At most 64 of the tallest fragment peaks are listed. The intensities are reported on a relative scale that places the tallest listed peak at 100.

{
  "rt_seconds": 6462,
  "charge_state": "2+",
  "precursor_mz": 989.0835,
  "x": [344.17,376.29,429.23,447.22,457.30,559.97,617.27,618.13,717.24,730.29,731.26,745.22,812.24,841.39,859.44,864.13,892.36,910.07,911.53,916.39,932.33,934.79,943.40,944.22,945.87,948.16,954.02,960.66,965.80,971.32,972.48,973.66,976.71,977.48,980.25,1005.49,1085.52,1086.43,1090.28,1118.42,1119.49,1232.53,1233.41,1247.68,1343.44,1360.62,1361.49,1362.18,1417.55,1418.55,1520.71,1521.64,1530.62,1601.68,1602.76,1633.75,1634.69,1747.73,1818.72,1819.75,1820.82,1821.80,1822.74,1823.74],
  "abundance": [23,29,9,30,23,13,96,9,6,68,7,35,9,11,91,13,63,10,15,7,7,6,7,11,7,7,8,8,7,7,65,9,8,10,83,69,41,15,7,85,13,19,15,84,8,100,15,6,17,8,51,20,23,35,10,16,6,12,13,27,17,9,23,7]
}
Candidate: (tmt)-NIC(cam)QFLIEIGLAK(tmt)
Posterior probability: 99%
Modifications: a TMT 6/10/11-plex tag on the N-terminus, carbamidomethylation on C3 and a TMT 6/10/11-plex tag on K13
Chemical formula: C85[13C]8H155N19[15N]2O23S
Intensity explained: 82%
Bonds covered: 10 of 12
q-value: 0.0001
Order taken from the database: C3-Q4, I9-G10
Interpreted peaks:
1360.62  y10 or b9
617.27  y4 or b3
859.44  y6
1118.42  b7
1247.68  b8
980.25  precursor-H2O(2+)
1005.49  b6
730.29  y5
972.48  y7
892.36  b5
1520.71  y11
1085.52  y8
1601.68  b12
745.22  b4
447.22  y2
376.29  y1
1530.62  b11
457.30  b2
344.17  b1
1521.64  y11+i
1232.53  y9
1417.55  b10
1633.75  y12
1086.43  y8+i
1233.41  y9+i
1119.49  b7+i
864.13  a5
841.39  y6-H2O
977.48  a6
1602.76  b12+i
973.66  y7+i
429.23  a2 or y2-H2O
1343.44  b9-NH3
1418.55  b10+i
731.26  y5+i
1634.69  y12+i
717.24  a4

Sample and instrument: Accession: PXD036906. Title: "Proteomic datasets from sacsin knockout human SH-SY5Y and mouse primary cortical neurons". The biological material was derived from Mus musculus. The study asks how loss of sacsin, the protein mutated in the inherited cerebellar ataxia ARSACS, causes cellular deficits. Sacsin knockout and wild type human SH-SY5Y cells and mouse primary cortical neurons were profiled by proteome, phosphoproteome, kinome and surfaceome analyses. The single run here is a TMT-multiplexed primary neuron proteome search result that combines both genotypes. Enzyme: trypsin. Fragmentation = CID. Expect fragment mass errors of up to 0.5 m/z.